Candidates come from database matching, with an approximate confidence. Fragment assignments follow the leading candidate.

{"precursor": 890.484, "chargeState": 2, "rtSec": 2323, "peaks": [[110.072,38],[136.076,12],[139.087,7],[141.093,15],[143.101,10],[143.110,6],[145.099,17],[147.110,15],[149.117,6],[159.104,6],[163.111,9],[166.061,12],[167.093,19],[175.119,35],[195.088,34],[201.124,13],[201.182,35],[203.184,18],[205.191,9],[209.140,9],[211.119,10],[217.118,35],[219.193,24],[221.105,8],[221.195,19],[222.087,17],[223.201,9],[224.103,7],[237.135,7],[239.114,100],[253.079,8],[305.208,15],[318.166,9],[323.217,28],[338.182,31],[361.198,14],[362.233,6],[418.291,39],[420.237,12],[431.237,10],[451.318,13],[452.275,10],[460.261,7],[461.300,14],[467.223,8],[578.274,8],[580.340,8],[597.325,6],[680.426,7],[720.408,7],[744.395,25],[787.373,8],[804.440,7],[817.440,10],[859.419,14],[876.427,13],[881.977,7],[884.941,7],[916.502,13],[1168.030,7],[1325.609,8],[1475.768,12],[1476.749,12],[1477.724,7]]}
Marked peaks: 451.318 y(1), 680.426 y(4), 452.275 b(1), 580.340 b(2), 804.440 b(4)-H2O, 881.977 precursor-NH3²⁺, 136.076 Imm-Y
First choice: [iTRAQ8plex]-FQLEYDGATK[iTRAQ8plex]
How sure: fairly high
Alternative assignments: none in contention
Mods: an iTRAQ 8-plex tag on the N-terminus and an iTRAQ 8-plex tag on K10 | Explained intensity: 7% | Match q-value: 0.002 | Protein: Protein singed (C7M84_000343, A0A3R7MF99) | Taxon: Penaeus vannamei | Measured neutral mass: 1778.953 Da | Order not shown by the fragments: L3-D6, G7-T9

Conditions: Origin (species): Penaeus vannamei. The sample: material: hepatopancreas; treatment: white spot syndrome virus infection; time: 12 h post infection. The digesting enzyme was trypsin. Mass spectrometer: Q Exactive HF.